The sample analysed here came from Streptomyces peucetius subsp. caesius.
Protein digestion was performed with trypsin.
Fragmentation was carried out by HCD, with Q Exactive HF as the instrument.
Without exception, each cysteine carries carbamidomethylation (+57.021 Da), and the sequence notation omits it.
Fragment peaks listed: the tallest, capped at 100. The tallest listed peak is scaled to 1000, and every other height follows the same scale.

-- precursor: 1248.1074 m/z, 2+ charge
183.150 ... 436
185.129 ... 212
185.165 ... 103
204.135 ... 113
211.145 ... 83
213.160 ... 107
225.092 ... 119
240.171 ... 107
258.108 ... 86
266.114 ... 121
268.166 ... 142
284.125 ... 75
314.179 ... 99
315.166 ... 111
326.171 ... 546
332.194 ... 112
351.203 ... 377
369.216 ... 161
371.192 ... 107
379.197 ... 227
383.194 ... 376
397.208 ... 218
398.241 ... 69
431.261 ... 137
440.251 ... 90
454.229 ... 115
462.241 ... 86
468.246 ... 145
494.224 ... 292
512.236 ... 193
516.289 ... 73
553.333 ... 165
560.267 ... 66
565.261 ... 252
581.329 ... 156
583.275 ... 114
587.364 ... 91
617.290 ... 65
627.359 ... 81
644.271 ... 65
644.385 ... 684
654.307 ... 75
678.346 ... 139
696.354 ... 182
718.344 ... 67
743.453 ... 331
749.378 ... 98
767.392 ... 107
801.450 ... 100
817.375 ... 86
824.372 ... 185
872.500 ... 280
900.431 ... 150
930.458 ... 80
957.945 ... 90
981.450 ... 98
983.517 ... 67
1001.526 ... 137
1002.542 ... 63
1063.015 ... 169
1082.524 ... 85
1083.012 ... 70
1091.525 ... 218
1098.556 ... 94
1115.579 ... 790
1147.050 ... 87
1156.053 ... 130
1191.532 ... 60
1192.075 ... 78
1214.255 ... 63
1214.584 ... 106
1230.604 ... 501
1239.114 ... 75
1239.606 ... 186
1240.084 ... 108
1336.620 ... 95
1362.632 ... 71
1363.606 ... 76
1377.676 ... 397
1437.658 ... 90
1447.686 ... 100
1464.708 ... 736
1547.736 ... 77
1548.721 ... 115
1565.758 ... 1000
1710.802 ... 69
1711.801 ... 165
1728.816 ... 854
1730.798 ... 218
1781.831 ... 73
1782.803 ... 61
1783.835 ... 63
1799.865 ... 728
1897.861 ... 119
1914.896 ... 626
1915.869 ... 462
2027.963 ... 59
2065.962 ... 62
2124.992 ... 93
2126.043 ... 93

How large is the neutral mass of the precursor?
2494.200 Da = 2 × (m/z − 1.00728).

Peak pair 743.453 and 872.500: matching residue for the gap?
The difference is 129.047, which corresponds to glutamate (E), residue mass 129.043.

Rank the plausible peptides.
LAEGPIDAYTSFDNEEVGRVQGK
Match probability: 0.99

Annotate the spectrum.
mz,ion
183.150,internal-PI-CO
185.129,b2
204.135,y2
211.145,internal-PI
258.108,internal-AEG
266.114,internal-EGP-H2O
268.166,internal-GPI
284.125,internal-EGP
315.166,y3-NH3
326.171,internal-PID
332.194,y3
371.192,b4
383.194,internal-GPID
397.208,internal-EGPI
431.261,y4
440.251,a5
468.246,b5
553.333,a6
581.329,b6
587.364,y5
627.359,y6-NH3
644.385,y6
678.346,b7-H2O
696.354,b7
743.453,y7
749.378,b8-H2O
767.392,b8
872.500,y8
900.431,y16++
930.458,b9
957.945,y17++
983.517,y9-H2O
1063.015,y19++
1082.524,b20++
1083.012,y20-NH3++
1091.525,y20++
1098.556,y10-NH3
1115.579,y10
1147.050,y21-H2O++
1156.053,y21++
1230.604,y11
1239.114,p-H2O++
1239.606,p-NH3++
1362.632,b13-H2O
1377.676,y12
1447.686,y13-NH3
1464.708,y13
1547.736,y14-H2O
1548.721,y14-NH3
1565.758,y14
1710.802,y15-H2O
1711.801,y15-NH3
1728.816,y15
1781.831,y16-H2O
1799.865,y16
1897.861,y17-NH3
1914.896,y17
2027.963,y18

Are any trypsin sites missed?
1 in total, after R19.